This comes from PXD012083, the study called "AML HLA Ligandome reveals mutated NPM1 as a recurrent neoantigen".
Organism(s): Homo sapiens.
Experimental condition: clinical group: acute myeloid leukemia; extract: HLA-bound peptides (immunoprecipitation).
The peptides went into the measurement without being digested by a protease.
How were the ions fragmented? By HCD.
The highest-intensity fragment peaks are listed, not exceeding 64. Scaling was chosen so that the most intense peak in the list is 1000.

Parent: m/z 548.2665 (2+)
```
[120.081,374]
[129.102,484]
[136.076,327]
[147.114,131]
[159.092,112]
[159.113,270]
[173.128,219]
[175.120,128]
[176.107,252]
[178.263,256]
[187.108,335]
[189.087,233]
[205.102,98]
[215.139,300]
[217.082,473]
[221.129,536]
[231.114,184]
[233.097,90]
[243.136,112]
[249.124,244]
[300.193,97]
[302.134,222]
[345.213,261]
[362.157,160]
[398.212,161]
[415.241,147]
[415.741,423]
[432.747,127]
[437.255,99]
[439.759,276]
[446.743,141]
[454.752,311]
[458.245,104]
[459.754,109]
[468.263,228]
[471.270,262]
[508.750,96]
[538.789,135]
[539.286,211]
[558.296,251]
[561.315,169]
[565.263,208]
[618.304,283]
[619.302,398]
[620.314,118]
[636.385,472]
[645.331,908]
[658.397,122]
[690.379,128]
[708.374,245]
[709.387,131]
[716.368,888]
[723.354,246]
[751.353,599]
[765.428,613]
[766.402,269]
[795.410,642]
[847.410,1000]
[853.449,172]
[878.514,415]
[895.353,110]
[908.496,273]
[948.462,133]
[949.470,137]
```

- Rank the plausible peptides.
  FTMASSPAQR (confidence 99%)

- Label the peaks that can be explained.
  175.120 [y1], 471.270 [y4], 558.296 [y5], 645.331 [y6], 716.368 [y7], 847.410 [y8], 948.462 [y9], 249.124 [b2], 231.114 [b2-H2O], 362.157 [b3-H2O], 221.129 [a2], 120.081 [imm F], 949.470 [y9 isotope]
Likely interfering peptide: SEIEAKVRY (2+), giving 217.082 [b2], 437.255 [y3], 636.385 [y5], 765.428 [y6], 878.514 [y7]